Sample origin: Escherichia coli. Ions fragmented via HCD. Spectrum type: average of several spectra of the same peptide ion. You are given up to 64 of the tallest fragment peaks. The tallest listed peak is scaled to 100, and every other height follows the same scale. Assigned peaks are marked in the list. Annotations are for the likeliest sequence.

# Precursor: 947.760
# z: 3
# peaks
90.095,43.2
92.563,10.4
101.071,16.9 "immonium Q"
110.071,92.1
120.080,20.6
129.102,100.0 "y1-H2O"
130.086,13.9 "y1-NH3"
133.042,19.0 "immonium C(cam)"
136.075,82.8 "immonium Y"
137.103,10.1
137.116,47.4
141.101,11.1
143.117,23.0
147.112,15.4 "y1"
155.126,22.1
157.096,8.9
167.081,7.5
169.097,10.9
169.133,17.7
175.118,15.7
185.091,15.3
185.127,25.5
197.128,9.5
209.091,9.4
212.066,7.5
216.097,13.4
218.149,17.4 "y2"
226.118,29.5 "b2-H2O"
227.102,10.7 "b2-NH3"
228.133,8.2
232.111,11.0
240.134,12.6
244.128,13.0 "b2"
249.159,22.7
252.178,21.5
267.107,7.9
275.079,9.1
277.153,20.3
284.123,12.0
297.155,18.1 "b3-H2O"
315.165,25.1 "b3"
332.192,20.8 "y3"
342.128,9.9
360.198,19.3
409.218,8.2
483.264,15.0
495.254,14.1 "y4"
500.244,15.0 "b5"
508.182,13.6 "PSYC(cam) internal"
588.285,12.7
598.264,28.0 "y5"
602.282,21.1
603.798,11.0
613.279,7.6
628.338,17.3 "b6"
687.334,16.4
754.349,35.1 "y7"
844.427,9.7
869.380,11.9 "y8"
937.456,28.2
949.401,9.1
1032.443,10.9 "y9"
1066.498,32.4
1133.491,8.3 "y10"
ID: DKAGQKPSYC(cam)VVTNC(cam)TYDGVCYNAK 99%
Modifications: carbamidomethylation on C10 and carbamidomethylation on C15
Chemical formula: C120H185N33O41S3
Explained intensity: 42%
Bonds covered: 13 of 24
From protein: Biodegradative arginine decarboxylase (adiA, P28629)
Position in protein: 307-331
Taxon: Escherichia coli